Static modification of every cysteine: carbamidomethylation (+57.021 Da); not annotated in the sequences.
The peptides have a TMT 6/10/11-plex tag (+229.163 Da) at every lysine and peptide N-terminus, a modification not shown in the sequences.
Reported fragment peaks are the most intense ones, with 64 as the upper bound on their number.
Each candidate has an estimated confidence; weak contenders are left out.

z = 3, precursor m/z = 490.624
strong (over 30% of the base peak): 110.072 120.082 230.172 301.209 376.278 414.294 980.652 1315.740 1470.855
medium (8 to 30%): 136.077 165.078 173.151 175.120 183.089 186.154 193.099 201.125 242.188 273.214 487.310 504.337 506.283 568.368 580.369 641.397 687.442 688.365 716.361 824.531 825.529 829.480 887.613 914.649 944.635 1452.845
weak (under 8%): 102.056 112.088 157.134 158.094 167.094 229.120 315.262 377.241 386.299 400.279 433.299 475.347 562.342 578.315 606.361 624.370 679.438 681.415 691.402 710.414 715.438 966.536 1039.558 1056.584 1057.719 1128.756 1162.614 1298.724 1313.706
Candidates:
1) ALPGFNHQK (prob. 99%)
Modifications: only the fixed ones
Formula: C62[13C]8H110N16[15N]2O16
Explained intensity: 44%
Cleavages seen: 7 of 8
From protein: Uncharacterized protein (H16_A0505, Q0KEB6)
Protein positions: 106-114
Organism: Cupriavidus necator
Order not shown by the fragments: P3-G4
Peak identities: {"y1": 376.278, "y2": 504.337, "y3": 641.397, "y7": 1056.584, "b1": 301.209, "b2": 414.294, "b4": 568.368, "b5": 715.438, "b6": 829.480, "b7": 966.536, "y2-NH3": 487.310, "y3-NH3": 624.370, "y7-NH3": 1039.558, "a1": 273.214, "a2": 386.299, "a5": 687.442, "imm H": 110.072, "imm F": 120.082, "tag ion": 230.172}

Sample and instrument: Sampled organism(s): Cupriavidus necator H16. Sample conditions: strain: H16; material: cells. Digestion enzyme: trypsin. For these measurements the instrument was Q Exactive. Fragment peaks have been charge-reduced to 1+ wherever their charge could be determined.